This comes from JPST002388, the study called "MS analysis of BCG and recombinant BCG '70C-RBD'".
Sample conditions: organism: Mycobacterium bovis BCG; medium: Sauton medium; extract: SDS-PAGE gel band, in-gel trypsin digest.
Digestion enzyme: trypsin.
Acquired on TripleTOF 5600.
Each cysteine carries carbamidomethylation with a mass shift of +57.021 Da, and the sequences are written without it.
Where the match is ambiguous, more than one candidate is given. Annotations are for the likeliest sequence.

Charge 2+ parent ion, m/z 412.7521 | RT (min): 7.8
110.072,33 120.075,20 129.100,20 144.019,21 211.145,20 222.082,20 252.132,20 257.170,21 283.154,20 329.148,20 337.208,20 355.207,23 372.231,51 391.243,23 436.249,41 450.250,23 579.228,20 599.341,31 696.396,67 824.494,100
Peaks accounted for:
372.231: y3+ +PQK
599.341: y5+ +LN
696.396: y6+ +P
436.249: b4-NH3+
824.494: precursor+
Proposed peptides: {"KPLNPQK": "95%"}
Modifications: none; Chemical formula: C37H65N11O10; Calculated monoisotopic mass: 823.4916 Da; Matched intensity: 47%; Bond coverage: 3 of 6; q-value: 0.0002; Observed mass: 823.490 Da; Order not shown by the fragments: L3-N4, P5-K7